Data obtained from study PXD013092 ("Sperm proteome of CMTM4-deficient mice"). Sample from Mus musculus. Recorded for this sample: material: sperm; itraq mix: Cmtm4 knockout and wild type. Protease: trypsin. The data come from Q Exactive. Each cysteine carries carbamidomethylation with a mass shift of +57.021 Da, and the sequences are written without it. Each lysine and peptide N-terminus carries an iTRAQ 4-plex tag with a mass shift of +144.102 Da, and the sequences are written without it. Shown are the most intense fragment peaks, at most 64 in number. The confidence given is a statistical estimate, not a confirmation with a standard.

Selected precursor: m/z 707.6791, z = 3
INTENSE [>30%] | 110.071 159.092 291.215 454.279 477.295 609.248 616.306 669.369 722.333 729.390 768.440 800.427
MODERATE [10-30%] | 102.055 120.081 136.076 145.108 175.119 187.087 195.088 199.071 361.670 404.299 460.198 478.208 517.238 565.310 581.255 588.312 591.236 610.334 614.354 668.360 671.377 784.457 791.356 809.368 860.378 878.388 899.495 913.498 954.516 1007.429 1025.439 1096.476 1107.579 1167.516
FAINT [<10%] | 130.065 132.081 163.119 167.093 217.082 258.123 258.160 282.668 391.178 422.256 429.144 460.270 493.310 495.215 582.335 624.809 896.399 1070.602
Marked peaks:
291.215 y1
454.279 y2
582.335 y3
669.369 y4
768.440 y5
954.516 y6
391.178 b2
478.208 b3
609.248 b4
722.333 b5
809.368 b6
896.399 b7
1025.439 b8
1096.476 b9
1167.516 b10
565.310 y3-NH3
460.198 b3-H2O
591.236 b4-H2O
791.356 b6-H2O
878.388 b7-H2O
1007.429 b8-H2O
581.255 a4
199.071 internal SE-H2O
217.082 internal SE
258.123 internal AW
102.055 imm. E
136.076 imm. Y
159.092 imm. W
145.108 intact tag
Match: MDSMLSSEAAWVSQYK
How sure: 99%
Formula: C87[13C]6H145N21[15N]2O29S2 | Precursor mass error: -0.3 ppm | Matched intensity: 57% | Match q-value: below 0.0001